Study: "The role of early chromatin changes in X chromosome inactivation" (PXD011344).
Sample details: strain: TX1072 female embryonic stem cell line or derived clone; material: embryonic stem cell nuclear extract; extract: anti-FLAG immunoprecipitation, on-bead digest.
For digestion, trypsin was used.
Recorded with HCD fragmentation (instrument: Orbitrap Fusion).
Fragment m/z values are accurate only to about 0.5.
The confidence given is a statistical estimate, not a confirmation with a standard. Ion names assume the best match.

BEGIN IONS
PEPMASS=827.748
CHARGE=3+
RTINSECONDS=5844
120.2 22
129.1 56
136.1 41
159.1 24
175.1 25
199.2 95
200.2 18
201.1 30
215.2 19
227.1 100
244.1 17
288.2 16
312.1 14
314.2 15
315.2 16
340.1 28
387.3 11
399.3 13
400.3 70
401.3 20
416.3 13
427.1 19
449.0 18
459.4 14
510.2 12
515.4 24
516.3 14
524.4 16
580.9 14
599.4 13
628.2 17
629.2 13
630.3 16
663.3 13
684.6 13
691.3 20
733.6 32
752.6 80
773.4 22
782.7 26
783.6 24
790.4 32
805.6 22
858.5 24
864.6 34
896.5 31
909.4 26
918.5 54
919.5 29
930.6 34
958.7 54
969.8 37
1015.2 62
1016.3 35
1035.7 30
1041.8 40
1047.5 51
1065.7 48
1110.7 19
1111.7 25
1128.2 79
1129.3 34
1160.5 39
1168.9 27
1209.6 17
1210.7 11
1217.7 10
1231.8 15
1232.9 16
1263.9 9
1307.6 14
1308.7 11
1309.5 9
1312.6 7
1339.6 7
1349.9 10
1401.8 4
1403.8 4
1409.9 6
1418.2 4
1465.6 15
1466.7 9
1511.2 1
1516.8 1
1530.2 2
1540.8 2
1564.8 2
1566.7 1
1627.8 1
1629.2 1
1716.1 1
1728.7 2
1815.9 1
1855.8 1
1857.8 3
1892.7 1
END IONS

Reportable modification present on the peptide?
No, none to report.

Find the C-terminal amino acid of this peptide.
R (arginine).

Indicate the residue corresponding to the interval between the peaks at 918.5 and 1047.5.
A gap of 129.0 fits glutamate (E), residue mass 129.0.

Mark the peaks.
y1 at 175.1, y3 at 400.3, y4 at 515.4, y5 at 630.3, y8 at 918.5, y9 at 1047.5, y9++ at 524.4, y10 at 1160.5, y10++ at 580.9, y11 at 1307.6, y13 at 1465.6, y13++ at 733.6, y14 at 1564.8, y15++ at 864.6, y17++ at 958.7, y18++ at 1015.2, y20++ at 1128.2, y20+++ at 752.6, y21+++ at 790.4, b2 at 227.1, b14++ at 782.7, b19++ at 1041.8, b14-H2O++ at 773.4, a2 at 199.2, immonium F at 120.2, immonium Y at 136.1, y3 M+1 at 401.3, y8 M+1 at 919.5, y11 M+1 at 1308.7, y13 M+1 at 1466.7

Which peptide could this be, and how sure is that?
IIPEISTYVGTFLEGCQDDPKR
Confidence: secure

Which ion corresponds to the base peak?
The signal at m/z 227.1 is annotated b2: the first 2 residues (II), charge 1+.

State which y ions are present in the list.
y1, y3, y4, y5, y8, y9, y10, y11, y13, y14, y15, y17, y18, y20 and y21.

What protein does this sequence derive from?
Myb-binding protein 1A (Mybbp1a, Q7TPV4), residues 346 to 367.

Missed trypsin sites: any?
1 left uncut: after K21.